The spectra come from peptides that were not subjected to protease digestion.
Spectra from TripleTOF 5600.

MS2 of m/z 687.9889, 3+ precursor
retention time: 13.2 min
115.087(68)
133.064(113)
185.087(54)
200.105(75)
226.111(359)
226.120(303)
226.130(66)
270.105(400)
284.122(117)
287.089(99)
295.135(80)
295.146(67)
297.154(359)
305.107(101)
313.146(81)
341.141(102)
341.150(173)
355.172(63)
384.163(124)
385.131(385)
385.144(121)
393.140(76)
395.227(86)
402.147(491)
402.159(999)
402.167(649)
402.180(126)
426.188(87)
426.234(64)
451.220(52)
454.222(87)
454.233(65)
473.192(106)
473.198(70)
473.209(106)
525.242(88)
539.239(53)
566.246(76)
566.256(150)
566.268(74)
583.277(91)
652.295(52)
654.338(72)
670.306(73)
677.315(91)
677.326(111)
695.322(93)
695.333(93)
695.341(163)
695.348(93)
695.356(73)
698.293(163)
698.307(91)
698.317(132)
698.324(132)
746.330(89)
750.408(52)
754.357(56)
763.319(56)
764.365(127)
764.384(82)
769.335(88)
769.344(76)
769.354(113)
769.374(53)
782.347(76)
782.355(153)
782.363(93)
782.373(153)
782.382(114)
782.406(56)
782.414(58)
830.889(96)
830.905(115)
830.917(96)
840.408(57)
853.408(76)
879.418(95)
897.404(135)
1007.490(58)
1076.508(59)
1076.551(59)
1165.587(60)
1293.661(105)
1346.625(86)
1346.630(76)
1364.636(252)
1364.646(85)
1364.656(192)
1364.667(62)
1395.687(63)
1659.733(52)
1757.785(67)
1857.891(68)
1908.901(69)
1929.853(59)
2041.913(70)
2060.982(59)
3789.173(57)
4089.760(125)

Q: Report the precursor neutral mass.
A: From (m/z − 1.00728) × 3 we get 2060.945 Da.

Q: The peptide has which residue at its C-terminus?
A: Asparagine (N)

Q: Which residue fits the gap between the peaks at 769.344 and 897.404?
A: The difference is 128.060, which corresponds to glutamine (Q), residue mass 128.059.

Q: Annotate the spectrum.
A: 133.064 y1 | 305.107 y3 | 402.159 y4 | 473.198 y5 | 698.307 y7 | 769.344 y8 | 897.404 y9 | 695.333 b8 | 782.363 b9 | 879.418 b10 | 1007.490 b11 | 1364.646 b15 | 1929.853 b21 | 385.131 y4-NH3 | 677.326 b8-H2O | 764.365 b9-H2O | 1076.508 b12-H2O | 1346.630 b15-H2O | 226.120 internal APG | 270.105 internal PGD | 284.122 internal PGE | 295.135 internal SPQ-H2O | 297.154 internal QAP | 313.146 internal SPQ | 341.141 internal PGEG | 426.234 internal ISPQ | 454.233 internal PGEGI | 566.256 internal PQAPGD | 583.277 internal PQSAQA

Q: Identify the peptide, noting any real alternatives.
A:
1. GPSPGEGISPQSAQAPQAPGDN, probability 99%

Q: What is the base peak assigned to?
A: What appears at m/z 402.159 is y4, namely the last 4 residues (PGDN), charge 1+.